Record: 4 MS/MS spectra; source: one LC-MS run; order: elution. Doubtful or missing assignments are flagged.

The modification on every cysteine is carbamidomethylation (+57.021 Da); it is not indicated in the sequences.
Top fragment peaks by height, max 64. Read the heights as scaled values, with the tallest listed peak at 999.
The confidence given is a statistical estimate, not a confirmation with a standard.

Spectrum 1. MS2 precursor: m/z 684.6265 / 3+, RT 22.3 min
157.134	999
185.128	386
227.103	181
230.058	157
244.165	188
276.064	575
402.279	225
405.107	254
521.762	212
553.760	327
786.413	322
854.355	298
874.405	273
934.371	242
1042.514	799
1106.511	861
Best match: LACDEDNQPEM(ox)SEDRVK
Match probability: 0.85
Other possibilities: none of these, 0.15
Peak identities: 402.28 = y3, 1106.51 = y9, 553.76 = y9++, 854.36 = y14++, 934.37 = y15++, 185.13 = b2, 1042.51 = y9-CH4SO, 521.76 = y9-CH4SO++, 157.13 = a2, 227.10 = PE internal, 276.06 = CD internal, 405.11 = CDE internal

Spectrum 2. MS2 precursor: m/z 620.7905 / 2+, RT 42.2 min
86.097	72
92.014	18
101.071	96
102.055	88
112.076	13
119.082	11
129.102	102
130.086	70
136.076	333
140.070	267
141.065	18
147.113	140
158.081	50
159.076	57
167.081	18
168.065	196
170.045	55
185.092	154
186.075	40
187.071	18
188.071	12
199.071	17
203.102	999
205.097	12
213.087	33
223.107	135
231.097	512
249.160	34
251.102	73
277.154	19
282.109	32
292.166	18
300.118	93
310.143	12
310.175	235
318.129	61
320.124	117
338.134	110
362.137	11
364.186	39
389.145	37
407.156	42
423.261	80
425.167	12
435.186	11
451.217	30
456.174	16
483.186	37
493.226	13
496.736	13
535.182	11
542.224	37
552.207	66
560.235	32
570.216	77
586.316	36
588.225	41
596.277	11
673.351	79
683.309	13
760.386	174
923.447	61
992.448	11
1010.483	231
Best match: TESM(ox)AQETVTK
Match probability: 0.45
Other possibilities: none of these, 0.55
Peak identities: 147.11 = y1, 923.45 = y8, 1010.48 = y9, 231.10 = b2, 318.13 = b3, 129.10 = y1-H2O, 130.09 = y1-NH3, 496.74 = y9-H2O++, 213.09 = b2-H2O, 300.12 = b3-H2O, 203.10 = a2, 101.07 = imm Q, 102.06 = imm E

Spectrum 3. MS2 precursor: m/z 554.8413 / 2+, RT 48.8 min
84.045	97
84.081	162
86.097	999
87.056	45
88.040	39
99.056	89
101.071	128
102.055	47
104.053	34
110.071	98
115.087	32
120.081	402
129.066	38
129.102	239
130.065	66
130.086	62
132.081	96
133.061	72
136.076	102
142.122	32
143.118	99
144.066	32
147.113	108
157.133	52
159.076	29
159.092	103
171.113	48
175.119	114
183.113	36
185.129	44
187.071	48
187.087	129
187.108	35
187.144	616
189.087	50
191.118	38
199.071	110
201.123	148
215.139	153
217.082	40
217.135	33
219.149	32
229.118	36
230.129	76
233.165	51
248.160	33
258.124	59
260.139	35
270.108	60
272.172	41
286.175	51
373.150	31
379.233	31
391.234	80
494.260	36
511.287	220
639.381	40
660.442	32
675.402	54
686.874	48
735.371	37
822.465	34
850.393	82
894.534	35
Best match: TIAAIKPPLAN
Match probability: 0.60
Other possibilities: none of these, 0.40
Peak identities: 133.06 = y1, 511.29 = y5, 639.38 = y6, 894.53 = y9, 215.14 = b2, 286.18 = b3, 187.07 = y2-NH3, 494.26 = y5-NH3, 187.14 = a2, 379.23 = PPLA internal, 84.08 = imm K-NH3, 86.10 = imm L/I, 87.06 = imm N

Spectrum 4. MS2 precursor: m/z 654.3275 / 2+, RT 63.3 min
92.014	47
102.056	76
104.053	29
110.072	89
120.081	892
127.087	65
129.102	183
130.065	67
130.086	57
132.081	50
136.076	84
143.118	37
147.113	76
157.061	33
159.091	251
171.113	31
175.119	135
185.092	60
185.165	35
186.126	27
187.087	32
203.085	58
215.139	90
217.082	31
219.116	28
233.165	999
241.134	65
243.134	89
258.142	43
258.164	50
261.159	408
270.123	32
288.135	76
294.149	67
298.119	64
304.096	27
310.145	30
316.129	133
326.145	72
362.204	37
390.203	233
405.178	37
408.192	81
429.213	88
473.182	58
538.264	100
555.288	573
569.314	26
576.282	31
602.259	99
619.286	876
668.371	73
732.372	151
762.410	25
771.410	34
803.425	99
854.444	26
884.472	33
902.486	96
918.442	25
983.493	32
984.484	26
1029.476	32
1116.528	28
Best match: FIEWIPNNM(ox)K
Match probability: 0.99
Peak identities: 147.11 = y1, 294.15 = y2, 408.19 = y3, 619.29 = y5, 310.15 = y5++, 732.37 = y6, 918.44 = y7, 261.16 = b2, 390.20 = b3, 576.28 = b4, 129.10 = y1-H2O, 130.09 = y1-NH3, 555.29 = y5-CH4SO, 602.26 = y5-NH3, 668.37 = y6-CH4SO, 983.49 = y8-CH4SO, 1029.48 = y8-H2O, 233.17 = a2, 362.20 = a3, 215.14 = IE-CO internal, 243.13 = IE internal, 288.14 = EW-CO internal, 298.12 = EW-H2O internal, 316.13 = EW internal, 326.15 = PNN internal, 429.21 = IEW internal, 473.18 = PNNM(ox) internal, 102.06 = imm E, 104.05 = imm M, 120.08 = imm F, 159.09 = imm W

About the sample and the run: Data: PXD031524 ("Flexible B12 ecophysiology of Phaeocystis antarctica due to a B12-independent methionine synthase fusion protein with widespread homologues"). organism=Phaeocystis antarctica. The protease here was trypsin. Source instrument: Q Exactive.